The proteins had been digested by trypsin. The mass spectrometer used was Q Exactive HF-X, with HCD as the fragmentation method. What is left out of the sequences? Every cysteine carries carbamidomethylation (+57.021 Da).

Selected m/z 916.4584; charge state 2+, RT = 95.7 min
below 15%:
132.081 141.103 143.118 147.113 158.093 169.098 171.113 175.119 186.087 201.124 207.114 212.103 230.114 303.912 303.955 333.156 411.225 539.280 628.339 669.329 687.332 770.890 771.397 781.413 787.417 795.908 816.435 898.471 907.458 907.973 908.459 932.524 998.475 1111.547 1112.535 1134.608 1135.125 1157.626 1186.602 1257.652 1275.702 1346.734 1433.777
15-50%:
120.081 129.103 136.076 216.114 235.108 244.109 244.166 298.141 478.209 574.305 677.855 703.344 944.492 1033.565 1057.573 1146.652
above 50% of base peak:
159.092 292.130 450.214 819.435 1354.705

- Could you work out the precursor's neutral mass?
  1830.902 Da; that is (m/z − 1.00728) times 2.

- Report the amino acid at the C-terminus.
  K (lysine).

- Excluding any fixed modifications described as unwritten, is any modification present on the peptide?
  None to report.

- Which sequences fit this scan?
  YAGWPAEIQIEGCIPK 0.99

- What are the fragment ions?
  {"y1-H2O": 129.103, "Imm-Y": 136.076, "int PA-CO": 141.103, "y1": 147.113, "Imm-W": 159.092, "int PA": 169.098, "a2": 207.114, "int GW-CO": 216.114, "b2": 235.108, "int GW": 244.109, "y2": 244.166, "b3": 292.130, "int PAE": 298.141, "int PAEI": 411.225, "a4": 450.214, "b4": 478.209, "int PAEIQ": 539.280, "y5": 574.305, "y12(2+)": 677.855, "y6": 703.344, "y13(2+)": 770.890, "y13(2+) 13C": 771.397, "y7": 816.435, "prec-H2O(2+)": 907.458, "y8": 944.492, "b9-H2O": 998.475, "y9": 1057.573, "b10-H2O": 1111.547, "b10-NH3": 1112.535, "y10": 1186.602, "y11": 1257.652, "y12": 1354.705}

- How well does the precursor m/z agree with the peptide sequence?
  With a calculated m/z of 916.4560, the error comes to +2.6 ppm.